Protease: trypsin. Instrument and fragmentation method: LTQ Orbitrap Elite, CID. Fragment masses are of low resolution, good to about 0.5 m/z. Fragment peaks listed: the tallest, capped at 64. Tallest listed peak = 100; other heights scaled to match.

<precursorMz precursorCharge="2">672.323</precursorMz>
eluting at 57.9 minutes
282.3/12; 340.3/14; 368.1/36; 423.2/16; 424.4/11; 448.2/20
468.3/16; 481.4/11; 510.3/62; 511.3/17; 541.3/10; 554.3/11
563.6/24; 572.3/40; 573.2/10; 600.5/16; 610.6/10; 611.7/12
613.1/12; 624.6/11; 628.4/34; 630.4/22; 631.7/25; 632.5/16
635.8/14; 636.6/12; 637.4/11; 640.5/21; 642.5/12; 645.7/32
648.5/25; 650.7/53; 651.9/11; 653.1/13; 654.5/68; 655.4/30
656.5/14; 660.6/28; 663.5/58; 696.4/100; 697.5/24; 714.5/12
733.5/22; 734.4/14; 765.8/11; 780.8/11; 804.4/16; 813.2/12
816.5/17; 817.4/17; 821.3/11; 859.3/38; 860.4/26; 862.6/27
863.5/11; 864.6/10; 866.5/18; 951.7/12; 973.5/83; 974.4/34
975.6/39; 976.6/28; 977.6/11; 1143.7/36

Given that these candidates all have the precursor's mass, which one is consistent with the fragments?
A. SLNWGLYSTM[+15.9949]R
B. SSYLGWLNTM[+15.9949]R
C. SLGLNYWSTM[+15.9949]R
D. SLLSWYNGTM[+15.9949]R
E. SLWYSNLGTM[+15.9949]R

Choice C, SLGLNYWSTM[+15.9949]R.

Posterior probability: 0.99
Annotated peaks:
y3	423.2
y4	510.3
y5	696.4
y6	859.3
y7	973.5
y9	1143.7
y9++	572.3
b6	648.5
b5-NH3	468.3
b6-H2O	630.4
b7-H2O	816.5
parent-H2O++	663.5
y4 13C	511.3
y5 13C	697.5
y6 13C	860.4
y7 13C	974.4